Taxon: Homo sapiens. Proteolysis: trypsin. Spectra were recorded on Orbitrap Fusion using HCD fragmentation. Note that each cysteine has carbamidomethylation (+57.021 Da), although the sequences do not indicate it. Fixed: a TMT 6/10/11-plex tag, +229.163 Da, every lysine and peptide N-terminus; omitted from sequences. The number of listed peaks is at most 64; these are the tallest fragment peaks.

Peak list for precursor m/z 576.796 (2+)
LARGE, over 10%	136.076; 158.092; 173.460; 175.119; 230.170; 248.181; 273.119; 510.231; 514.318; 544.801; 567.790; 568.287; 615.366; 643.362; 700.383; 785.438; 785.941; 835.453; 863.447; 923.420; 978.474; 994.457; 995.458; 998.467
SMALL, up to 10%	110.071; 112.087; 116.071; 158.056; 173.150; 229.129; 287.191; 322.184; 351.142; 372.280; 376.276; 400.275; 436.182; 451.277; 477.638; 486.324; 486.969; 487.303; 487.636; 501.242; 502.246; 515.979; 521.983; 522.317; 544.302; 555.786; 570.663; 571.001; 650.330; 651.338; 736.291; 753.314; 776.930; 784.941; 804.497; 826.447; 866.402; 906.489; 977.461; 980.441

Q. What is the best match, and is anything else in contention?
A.
1. GLNEGYDR [99%]

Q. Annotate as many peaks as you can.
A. 112.09 -> immonium R-NH3 | 136.08 -> immonium Y | 158.09 -> y1-NH3 | 175.12 -> y1 | 230.17 -> tag ion | 273.12 -> y2-NH3 | 287.19 -> b1 | 372.28 -> a2 | 400.28 -> b2 | 436.18 -> y3-NH3 | 486.32 -> a3 | 510.23 -> y4 | 514.32 -> b3 | 567.79 -> precursor-H2O^2 | 568.29 -> precursor-NH3^2 | 615.37 -> a4 | 643.36 -> b4 | 700.38 -> b5 | 736.29 -> y6-NH3 | 753.31 -> y6 | 835.45 -> a6 | 863.45 -> b6 | 866.40 -> y7 | 978.47 -> b7

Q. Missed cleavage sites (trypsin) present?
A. Count: 0.

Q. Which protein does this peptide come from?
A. Sperm microtubule associated protein 2 (SPMAP2, Q9P2T0), residues 347 to 354.

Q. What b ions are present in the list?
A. b1, b2, b3, b4, b5, b6 and b7.